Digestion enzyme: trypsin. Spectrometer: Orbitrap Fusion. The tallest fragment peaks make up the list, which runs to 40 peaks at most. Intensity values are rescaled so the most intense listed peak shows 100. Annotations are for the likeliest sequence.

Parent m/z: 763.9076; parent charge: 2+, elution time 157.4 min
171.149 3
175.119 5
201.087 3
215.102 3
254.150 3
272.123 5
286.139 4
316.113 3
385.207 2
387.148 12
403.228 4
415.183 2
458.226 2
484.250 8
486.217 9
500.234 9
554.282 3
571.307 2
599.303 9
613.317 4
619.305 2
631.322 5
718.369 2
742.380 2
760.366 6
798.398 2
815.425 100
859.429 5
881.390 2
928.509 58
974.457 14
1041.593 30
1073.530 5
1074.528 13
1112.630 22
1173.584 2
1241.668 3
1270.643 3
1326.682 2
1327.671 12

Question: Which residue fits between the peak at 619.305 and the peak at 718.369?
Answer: Delta = 99.064; match: valine (V) (residue mass 99.068).

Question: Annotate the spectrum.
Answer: 815.43 y7, 928.51 y8, 1041.59 y9, 1112.63 y10, 387.15 int DAEA, 486.22 b5, 599.30 b6, 175.12 y1, 272.12 int AEA, 286.14 b3, 403.23 y3, 215.10 b2, 1241.67 y11, 201.09 int AE, 316.11 int DAE, 415.18 b4, 619.31 y5, 385.21 int AEAI, 571.31 a6, 718.37 y6, 458.23 a5, 798.40 y7-NH3

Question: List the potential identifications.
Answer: VDAEAILPVTDIDR (confidence 0.99)

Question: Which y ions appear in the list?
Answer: y1, y3, y5, y6, y7, y8, y9, y10 and y11.